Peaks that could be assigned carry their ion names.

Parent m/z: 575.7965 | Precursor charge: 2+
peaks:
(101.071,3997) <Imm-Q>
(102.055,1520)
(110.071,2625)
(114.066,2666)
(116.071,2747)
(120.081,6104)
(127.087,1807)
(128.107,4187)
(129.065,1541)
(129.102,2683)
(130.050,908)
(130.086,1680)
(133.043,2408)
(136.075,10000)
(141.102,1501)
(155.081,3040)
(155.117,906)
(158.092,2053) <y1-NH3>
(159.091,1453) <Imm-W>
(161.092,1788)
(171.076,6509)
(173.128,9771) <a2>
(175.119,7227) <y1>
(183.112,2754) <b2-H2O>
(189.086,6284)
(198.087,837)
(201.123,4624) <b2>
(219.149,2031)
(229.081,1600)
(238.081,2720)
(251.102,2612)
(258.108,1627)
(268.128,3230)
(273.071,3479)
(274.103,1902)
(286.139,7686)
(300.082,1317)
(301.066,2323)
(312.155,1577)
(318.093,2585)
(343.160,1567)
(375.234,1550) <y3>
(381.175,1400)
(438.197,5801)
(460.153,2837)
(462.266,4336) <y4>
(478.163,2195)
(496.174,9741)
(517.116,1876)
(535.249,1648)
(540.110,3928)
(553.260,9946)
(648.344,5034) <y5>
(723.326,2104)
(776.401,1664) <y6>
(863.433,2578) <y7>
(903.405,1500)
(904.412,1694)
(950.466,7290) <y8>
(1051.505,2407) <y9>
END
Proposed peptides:
* VTSSQWSSIR - 0.99
Mods: none
Chemical formula: C49H79N15O17
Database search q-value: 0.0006
Organism: Rattus norvegicus

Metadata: This one is from Rattus norvegicus. Conditions of this sample: method: nanoLC-MS/MS, data-dependent acquisition, label-free. For digestion, trypsin was used.